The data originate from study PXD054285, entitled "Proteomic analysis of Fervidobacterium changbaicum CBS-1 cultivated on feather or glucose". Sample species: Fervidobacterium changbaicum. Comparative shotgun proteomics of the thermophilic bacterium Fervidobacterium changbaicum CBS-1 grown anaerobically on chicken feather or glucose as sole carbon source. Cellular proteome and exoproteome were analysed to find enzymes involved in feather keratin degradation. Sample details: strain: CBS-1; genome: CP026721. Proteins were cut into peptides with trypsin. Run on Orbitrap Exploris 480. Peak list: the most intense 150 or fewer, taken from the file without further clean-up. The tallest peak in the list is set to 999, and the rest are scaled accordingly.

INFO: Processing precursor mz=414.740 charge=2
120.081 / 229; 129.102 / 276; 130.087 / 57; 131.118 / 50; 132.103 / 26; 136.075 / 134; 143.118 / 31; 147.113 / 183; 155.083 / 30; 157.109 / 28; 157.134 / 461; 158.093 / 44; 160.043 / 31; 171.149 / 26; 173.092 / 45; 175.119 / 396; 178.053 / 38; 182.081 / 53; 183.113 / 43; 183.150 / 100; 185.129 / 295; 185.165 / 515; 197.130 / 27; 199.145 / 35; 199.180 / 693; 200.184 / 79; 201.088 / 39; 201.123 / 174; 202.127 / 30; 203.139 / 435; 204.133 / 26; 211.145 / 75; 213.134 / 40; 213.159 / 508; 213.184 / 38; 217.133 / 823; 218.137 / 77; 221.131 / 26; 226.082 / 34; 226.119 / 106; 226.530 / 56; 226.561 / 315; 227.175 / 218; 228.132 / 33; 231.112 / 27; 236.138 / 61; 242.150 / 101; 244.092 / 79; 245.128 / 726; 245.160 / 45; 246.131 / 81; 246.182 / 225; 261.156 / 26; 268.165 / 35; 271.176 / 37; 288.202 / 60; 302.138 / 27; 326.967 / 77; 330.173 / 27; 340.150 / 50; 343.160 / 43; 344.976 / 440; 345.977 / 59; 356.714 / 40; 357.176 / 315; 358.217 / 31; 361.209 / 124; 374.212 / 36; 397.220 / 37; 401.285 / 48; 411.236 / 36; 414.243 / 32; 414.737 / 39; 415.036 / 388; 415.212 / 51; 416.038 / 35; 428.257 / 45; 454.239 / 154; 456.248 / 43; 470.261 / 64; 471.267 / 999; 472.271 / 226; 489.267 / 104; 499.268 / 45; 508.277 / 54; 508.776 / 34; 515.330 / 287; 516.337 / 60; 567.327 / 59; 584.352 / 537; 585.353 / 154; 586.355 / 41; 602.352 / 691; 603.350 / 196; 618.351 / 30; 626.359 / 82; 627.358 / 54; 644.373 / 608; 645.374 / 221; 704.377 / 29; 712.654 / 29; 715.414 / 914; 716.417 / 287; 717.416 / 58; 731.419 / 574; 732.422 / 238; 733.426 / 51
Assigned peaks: y1 +R at 175.12, y3 +QA at 374.21, y4 +P at 471.27, y4²⁺ at 236.14, y5 +L at 584.35, y6 +F at 731.42, b2 +PF at 245.13, y1-H2O at 157.11, y1-NH3 at 158.09, y4-NH3 at 454.24, y5-NH3 at 567.33, a2 at 217.13, precursor²⁺ at 414.74, immonium F at 120.08, a2 M+1 at 218.14, b2 M+1 at 246.13, y4 M+1 at 472.27, y5 M+1 at 585.35, y5 M+2 at 586.36, y6 M+1 at 732.42, y6 M+2 at 733.43
Candidate: PFLPQAR (98%)
Mods: none; Calculated monoisotopic mass: 827.4654 Da; Share of listed intensity explained: 32%; Neutral mass: 827.465 Da; Specificity: one end was not made by the enzyme